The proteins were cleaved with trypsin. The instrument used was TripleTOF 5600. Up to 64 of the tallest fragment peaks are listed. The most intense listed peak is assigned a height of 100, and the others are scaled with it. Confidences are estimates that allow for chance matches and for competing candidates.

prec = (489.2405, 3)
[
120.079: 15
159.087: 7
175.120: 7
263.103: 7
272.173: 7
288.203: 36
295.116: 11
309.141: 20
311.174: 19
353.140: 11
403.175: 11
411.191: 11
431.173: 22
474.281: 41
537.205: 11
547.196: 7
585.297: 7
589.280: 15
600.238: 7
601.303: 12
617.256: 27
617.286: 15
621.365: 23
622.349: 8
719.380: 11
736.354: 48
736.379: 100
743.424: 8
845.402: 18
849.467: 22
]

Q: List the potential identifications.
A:
* TSNQWLDFWLR: 99%

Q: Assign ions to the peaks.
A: 120.079 is imm. F, 175.120 is y1, 263.103 is int(DF), 288.203 is y2, 311.174 is y4²⁺, 474.281 is y3, 600.238 is b5-NH3, 617.256 is b5, 736.379 is y5, 849.467 is y6

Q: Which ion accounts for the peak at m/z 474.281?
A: At m/z 474.281: y3, corresponding to the last 3 residues (WLR), charge 1+.

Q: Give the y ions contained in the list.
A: y1, y2, y3, y4, y5 and y6.

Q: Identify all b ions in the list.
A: b5.

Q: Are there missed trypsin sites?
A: Missed sites: 0.